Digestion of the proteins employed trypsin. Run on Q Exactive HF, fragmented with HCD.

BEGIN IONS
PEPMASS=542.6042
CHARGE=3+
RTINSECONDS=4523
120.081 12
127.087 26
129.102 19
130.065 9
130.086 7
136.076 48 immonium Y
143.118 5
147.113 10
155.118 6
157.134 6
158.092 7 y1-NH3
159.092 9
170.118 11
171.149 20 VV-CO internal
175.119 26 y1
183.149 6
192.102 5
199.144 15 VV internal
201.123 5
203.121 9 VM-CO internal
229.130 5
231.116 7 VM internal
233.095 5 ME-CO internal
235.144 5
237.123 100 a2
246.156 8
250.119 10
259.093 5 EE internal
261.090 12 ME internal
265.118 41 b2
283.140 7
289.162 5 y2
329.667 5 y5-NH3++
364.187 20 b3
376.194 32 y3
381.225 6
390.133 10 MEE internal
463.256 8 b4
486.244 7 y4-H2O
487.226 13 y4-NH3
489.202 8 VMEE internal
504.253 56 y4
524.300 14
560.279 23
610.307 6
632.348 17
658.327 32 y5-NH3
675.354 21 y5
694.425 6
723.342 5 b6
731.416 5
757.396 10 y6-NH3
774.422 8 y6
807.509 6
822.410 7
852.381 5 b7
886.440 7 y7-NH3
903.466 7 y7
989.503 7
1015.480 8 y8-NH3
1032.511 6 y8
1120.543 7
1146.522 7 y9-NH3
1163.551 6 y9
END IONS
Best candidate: TYVVMEEVK(carb)QSNR (confidence 90%)
Chemical formula: C68H112N20O24S
Monoisotopic mass: 1624.7879 Da
Precursor error: +1.8 ppm
Explained intensity: 68%
Bond coverage: 11 of 12
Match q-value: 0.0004
Order taken from the database: T1-Y2